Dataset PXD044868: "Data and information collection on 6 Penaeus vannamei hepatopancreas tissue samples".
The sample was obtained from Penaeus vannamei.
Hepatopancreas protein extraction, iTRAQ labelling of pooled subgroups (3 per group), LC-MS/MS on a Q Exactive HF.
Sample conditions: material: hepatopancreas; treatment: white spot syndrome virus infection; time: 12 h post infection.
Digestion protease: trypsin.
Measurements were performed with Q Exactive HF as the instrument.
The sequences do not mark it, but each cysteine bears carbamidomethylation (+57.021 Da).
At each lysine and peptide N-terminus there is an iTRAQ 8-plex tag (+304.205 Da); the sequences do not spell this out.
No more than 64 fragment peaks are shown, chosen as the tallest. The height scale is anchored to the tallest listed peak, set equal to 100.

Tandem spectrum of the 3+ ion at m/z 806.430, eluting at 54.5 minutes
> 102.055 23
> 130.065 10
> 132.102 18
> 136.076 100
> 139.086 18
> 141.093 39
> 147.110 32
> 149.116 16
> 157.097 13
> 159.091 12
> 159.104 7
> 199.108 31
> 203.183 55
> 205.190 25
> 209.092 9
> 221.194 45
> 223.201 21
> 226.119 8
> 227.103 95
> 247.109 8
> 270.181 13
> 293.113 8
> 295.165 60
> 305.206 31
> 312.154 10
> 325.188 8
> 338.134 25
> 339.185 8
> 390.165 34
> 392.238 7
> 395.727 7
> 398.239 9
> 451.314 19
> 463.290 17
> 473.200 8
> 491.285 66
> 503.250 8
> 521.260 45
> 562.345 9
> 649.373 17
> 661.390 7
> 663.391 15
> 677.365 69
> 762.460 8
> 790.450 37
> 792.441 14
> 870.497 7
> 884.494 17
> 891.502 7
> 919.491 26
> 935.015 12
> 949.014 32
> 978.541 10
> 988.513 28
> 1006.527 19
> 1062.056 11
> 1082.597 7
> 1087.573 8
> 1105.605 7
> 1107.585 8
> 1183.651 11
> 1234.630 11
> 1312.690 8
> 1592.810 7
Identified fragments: y1 at 132.102 | y2 at 295.165 | y4 at 521.260 | y6 at 1082.597 | y7 at 1183.651 | y8 at 1312.690 | b1 at 491.285 | b2 at 677.365 | b3 at 790.450 | b4 at 919.491 | b5 at 1006.527 | b6 at 1105.605 | b7 at 1234.630 | b9++ at 884.494 | b10++ at 949.014 | b12++ at 1062.056 | y4-H2O at 503.250 | b5-H2O at 988.513 | b6-H2O at 1087.573 | a1 at 463.290 | a2 at 649.373 | a3 at 762.460 | a4 at 891.502 | internal EP-CO at 199.108 | internal EP-H2O at 209.092 | internal EP at 227.103 | internal EY at 293.113 | internal PEY at 390.165 | internal KE at 562.345 | internal ETK at 663.391 | internal ETKE at 792.441 | immonium E at 102.055 | immonium Y at 136.076 | immonium W at 159.091
Suggested sequence: WWIESVETKEPEYL - secure
Molecular formula: C100[13C]14H169N23[15N]2O32
Theoretical neutral mass: 2416.2776 Da
Explained intensity: 64%
Specificity: one end was not made by the enzyme